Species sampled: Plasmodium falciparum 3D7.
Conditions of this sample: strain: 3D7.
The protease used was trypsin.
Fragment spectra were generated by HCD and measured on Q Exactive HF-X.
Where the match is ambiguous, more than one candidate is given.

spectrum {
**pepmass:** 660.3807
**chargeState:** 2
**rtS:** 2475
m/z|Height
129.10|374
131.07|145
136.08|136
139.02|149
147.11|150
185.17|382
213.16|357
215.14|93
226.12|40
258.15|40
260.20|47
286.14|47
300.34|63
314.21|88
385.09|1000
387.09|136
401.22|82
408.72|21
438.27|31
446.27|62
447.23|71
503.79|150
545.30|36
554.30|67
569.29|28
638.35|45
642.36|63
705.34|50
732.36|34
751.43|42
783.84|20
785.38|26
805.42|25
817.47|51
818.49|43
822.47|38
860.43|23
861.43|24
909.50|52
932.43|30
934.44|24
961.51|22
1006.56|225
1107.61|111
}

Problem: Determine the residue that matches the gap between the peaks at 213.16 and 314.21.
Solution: The gap is 101.05, which matches threonine (T), residue mass 101.05.

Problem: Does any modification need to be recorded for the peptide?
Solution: No, none.

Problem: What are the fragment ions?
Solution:
147.11  y1 +K
438.27  y3 +KY
638.35  y5 +AE
751.43  y6 +I
822.47  y7 +A
909.50  y8 +S
1006.56  y9 +P
503.79  y9(2+)
1107.61  y10 +T
554.30  y10(2+)
213.16  b2 +VI
314.21  b3 +T
129.10  y1-H2O
545.30  y10-H2O(2+)
185.17  a2
215.14  int(IT)
258.15  int(EK)
286.14  int(TPS)
569.29  int(PSAIAE)
136.08  Y immonium

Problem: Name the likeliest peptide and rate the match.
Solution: VITPSAIAEKYK
ID confidence: 0.99

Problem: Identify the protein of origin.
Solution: 40S ribosomal protein S25 (PF3D7_1421200, Q8ILN8), residues 58 to 69.

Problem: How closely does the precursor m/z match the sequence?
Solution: The m/z should be 660.3821 in theory, so the error is -2.1 ppm.

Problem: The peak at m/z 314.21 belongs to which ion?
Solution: The ion b3 gives the peak at m/z 314.21; it corresponds to the first 3 residues (VIT), charge 1+.